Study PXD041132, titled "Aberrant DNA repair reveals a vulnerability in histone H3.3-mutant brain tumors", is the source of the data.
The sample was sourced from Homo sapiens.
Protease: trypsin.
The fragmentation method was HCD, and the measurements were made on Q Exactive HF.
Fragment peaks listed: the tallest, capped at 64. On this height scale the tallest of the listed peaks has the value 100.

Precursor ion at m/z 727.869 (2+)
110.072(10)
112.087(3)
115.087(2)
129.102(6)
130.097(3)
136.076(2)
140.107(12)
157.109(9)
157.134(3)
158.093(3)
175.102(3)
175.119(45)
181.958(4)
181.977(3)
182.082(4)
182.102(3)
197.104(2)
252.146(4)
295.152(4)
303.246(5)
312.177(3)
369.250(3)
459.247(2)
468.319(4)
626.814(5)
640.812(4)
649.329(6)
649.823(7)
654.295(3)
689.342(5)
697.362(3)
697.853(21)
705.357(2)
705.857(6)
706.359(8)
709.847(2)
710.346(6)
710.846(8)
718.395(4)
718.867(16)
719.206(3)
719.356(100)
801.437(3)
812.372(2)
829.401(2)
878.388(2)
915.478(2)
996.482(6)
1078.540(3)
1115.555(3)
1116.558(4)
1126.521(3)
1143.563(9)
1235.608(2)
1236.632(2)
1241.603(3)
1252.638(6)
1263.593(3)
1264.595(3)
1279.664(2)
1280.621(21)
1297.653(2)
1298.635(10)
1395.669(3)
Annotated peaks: 110.072 imm H | 112.087 imm R-17 | 136.076 imm Y | 157.109 y1-18 | 158.093 y1-17 | 175.119 y1 | 197.104 b2-17 | 295.152 y2-17 | 312.177 y2 | 459.247 y3 | 640.812 b10^2+ | 649.823 y10^2+ | 654.295 b5 | 718.867 p-18^2+ | 719.356 p-17^2+ | 801.437 y6 | 812.372 b7 | 915.478 y7 | 996.482 b8 | 1078.540 y8 | 1126.521 b9-17 | 1143.563 b9 | 1241.603 y9 | 1263.593 b10-17 | 1264.595 b10-17 13C | 1280.621 b10 | 1298.635 y10
Possible peptides:
1. RGYYNGTK(prop)FHR [90%]
Mods: propionylation on K8; Monoisotopic mass: 1453.7215 Da; Bond coverage: 9 of 10; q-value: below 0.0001; Source protein: Peptidyl-prolyl cis-trans isomerase-like 1 (PPIL1, Q9Y3C6); Residues: 45-55; Protein's organism: Homo sapiens; Neutral mass: 1453.723 Da